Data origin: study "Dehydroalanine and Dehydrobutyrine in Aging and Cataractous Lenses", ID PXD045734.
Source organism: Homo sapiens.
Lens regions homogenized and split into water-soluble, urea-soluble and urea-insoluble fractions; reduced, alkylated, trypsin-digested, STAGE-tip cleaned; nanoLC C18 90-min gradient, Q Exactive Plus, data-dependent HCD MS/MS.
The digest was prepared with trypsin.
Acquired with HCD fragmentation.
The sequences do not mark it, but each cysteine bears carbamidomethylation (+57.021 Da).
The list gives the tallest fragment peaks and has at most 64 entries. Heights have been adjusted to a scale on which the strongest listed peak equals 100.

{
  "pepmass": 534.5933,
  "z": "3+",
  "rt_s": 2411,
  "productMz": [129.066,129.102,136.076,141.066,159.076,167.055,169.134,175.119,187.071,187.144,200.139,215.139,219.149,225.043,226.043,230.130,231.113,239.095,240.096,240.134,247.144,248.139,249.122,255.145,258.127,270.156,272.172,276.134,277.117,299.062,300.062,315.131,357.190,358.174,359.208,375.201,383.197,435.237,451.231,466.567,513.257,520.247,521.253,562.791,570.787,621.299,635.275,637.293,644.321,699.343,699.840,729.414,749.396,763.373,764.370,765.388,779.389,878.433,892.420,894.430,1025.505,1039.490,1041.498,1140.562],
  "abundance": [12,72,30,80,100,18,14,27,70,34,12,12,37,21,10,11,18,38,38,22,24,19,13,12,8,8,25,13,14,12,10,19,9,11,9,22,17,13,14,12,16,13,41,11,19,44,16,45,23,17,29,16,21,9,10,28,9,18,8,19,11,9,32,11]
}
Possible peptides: no confident match
Observed mass: 1600.758 Da